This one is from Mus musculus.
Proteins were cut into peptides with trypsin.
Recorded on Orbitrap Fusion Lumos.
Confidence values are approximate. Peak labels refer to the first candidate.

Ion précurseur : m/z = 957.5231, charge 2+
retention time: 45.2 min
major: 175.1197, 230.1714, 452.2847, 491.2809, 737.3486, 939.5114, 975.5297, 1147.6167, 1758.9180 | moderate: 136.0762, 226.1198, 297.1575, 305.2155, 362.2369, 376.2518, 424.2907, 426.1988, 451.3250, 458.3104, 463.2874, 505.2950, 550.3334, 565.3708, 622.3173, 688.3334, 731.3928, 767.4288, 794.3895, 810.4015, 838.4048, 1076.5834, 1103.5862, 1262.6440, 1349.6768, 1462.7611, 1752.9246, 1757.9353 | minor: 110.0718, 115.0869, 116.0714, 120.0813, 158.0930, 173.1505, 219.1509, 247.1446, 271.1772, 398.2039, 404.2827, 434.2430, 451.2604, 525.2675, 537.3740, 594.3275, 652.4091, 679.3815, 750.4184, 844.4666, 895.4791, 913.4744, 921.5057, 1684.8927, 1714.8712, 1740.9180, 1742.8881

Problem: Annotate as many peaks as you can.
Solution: F immonium (120.0813) | Y immonium (136.0762) | y1-NH3 (158.0930) | y1 (175.1197) | PQ internal (226.1198) | y2-NH3 (271.1772) | PQA internal (297.1575) | intact tag (305.2155) | ATPQ internal (398.2039) | a1 (424.2907) | PQAE internal (426.1988) | y3-NH3 (434.2430) | b1 (452.2847) | PQAEV internal (525.2675) | a2 (537.3740) | y4 (550.3334) | b2 (565.3708) | y5 (679.3815) | PQAEVY internal (688.3334) | y6 (750.4184) | b4 (767.4288) | b6-H2O (921.5057) | b6 (939.5114) | y8 (975.5297) | y9 (1076.5834) | y10 (1147.6167) | y11 (1262.6440) | y12 (1349.6768) | y13 (1462.7611)

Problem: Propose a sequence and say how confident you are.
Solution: [+304.2071]-FISDATPQAEVYLR
Probability correct: 0.99